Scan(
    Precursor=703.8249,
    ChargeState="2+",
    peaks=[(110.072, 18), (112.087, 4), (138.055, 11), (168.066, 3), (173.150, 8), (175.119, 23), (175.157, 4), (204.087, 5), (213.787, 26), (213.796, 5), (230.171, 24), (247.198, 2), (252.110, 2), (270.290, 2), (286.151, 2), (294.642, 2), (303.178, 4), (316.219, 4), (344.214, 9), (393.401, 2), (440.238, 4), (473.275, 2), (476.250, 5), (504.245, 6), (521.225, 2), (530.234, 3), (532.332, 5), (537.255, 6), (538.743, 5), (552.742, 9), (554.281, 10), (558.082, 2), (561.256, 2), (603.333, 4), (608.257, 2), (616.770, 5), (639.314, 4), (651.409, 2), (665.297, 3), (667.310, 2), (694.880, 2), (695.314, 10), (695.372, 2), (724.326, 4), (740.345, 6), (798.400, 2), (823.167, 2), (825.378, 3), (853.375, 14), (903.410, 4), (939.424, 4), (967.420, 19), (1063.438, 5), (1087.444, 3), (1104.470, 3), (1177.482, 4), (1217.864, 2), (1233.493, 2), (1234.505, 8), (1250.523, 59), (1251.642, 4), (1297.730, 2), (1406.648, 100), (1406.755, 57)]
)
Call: (+229.16)-NC(+57.02)YGENHQR (confidence 99%)
Theoretical neutral mass: 1405.6360 Da
Matched intensity: 56%
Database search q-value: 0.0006
Protein: NEDD8 ultimate buster 1 (NUB1, Q9Y5A7)
Measured neutral mass: 1405.635 Da
Order not fixed by the main ion series: none
Interpreted peaks: 175.119 y1, 303.178 y2, 440.238 y3, 554.281 y4, 740.345 y6, 903.410 y7, 1063.438 y8, 344.214 b1, 504.245 b2, 667.310 b3, 724.326 b4, 853.375 b5, 967.420 b6, 1104.470 b7, 552.742 b7^2, 616.770 b8^2, 286.151 y2-17, 537.255 y4-17, 1087.444 b7-17, 608.257 b8-17^2, 316.219 a1, 476.250 a2, 639.314 a3, 825.378 a5, 939.424 a6, 695.314 precursor-17^2, 1406.648 precursor, 110.072 immonium H, 112.087 immonium R-17, 230.171 tag ion

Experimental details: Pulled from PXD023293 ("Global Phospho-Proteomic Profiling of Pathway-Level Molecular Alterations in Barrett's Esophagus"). The sample derives from Homo sapiens. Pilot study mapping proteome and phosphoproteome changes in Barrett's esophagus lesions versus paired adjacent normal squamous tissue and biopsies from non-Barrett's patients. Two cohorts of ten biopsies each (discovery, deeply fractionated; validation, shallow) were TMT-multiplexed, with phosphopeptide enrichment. Conditions of this sample: material: esophageal biopsy; multiplexed: Barrett's esophagus, paired adjacent normal and non-Barrett's control biopsies. Enzymatic digestion was performed using trypsin. The experiment used Q Exactive HF-X as its mass spectrometer. Fragment m/z values are singly charged equivalents where a charge could be assigned, and as recorded otherwise.